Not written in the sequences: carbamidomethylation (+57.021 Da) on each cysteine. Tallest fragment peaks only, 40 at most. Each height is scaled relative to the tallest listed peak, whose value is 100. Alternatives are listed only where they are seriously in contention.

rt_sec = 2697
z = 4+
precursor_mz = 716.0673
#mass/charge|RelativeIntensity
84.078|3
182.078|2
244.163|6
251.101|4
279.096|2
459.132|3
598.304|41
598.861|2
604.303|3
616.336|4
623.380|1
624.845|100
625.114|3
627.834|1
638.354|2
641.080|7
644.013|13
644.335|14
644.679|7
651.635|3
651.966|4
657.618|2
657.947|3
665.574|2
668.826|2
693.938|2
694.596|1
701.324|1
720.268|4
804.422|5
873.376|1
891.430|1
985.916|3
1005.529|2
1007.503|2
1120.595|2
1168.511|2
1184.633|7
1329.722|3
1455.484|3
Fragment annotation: 657.618 y17+++, 657.947 y17+++ M+1, 891.430 b8+, 985.916 y17++, 1168.511 y21-NH3++
Putative peptide: KNEHGDPIPEPSDHSGYFDHTPNDR (60%); or none of these (40%)
Observed mass: 2860.240 Da

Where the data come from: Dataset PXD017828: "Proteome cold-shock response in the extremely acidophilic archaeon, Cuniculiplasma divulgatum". Derived from Cuniculiplasma divulgatum. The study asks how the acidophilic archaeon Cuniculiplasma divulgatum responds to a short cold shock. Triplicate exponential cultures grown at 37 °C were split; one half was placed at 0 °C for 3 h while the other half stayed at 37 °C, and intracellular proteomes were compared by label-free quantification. Experimental condition: strain: S5 (JCM 30642T); material: cells; medium: modified DSMZ medium 88. Enzyme used for proteolysis: trypsin.